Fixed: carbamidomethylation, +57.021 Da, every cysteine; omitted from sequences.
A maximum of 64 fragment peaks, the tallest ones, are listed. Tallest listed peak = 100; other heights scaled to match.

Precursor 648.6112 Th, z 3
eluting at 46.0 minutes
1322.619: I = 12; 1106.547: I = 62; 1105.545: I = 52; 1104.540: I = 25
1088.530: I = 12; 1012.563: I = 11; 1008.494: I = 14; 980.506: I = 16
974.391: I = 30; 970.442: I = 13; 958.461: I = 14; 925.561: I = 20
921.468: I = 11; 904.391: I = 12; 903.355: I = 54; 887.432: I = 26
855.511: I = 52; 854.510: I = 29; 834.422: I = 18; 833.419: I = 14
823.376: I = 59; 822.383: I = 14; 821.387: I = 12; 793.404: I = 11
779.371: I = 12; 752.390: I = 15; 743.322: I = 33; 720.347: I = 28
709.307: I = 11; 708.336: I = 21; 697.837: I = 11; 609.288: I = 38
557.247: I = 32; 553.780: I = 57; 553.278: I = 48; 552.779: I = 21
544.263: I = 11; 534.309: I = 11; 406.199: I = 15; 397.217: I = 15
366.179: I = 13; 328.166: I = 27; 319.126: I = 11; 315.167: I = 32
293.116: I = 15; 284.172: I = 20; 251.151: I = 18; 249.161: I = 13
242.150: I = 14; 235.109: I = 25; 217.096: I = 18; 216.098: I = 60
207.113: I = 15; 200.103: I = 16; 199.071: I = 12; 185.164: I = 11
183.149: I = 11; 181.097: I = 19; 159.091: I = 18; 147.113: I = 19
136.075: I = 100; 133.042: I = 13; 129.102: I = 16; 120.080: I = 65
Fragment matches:
- y1 +K, 147.113
- y4 +CSY, 557.247
- y5 +W, 743.322
- y6 +C, 903.355
- y7 +A, 974.391
- b2 +LH, 251.151
- b3 +D, 366.179
- b5 +WG, 609.288
- b7 +VD, 823.376
- b8 +F, 970.442
- y1-H2O, 129.102
- Imm-F, 120.080
- Imm-C(cam), 133.042
- Imm-Y, 136.075
- Imm-W, 159.091
Sequences that fit:
* LHDWGVDFACWCSYK	firm
Modified residues: only the fixed ones; Molecular formula: C89H118N22O24S2; Precursor error: -0.7 ppm; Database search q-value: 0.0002; From protein: Kynureninase (Kynu, Q9CXF0); Position in protein: 262-276; Species: Mus musculus; Observed mass: 1942.812 Da; Order not shown by the fragments: L1-H2, W4-G5, V6-D7, C12-Y14

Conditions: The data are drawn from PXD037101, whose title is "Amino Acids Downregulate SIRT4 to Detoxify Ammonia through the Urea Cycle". Sample origin: Mus musculus. Conditions of this sample: material: liver; extract: carbamyl-lysine peptide immunoenrichment. Digest: trypsin. MS instrument: Orbitrap Fusion Lumos | fragmentation: HCD.